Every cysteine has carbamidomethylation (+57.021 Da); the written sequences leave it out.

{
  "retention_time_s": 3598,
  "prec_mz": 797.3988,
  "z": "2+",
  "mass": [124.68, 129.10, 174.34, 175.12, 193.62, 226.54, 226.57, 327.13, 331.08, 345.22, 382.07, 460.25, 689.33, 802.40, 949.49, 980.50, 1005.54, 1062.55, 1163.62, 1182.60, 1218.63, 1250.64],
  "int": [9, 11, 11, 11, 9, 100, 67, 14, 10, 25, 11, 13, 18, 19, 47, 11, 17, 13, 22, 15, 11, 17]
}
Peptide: QGGTSTIFINDDGLR
Confidence: 0.99
Molecular formula: C67H108N20O25; Error: +2.3 ppm; Explained intensity: 41%; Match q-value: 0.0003; Neutral mass: 1592.783 Da; Residues whose order the peaks leave open: Q1-T4, N10-D11, G13-L14
Fragment assignments:
y1 175.12
b4-NH3 327.13
y3 345.22
y4 460.25
y6 689.33
y7 802.40
y8 949.49
y9 1062.55
y10 1163.62
y11 1250.64

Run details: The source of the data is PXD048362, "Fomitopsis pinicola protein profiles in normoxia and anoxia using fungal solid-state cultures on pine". Derived from Fomitopsis pinicola. Digestion was done with trypsin. The mass spectrometer was Orbitrap Exploris 480.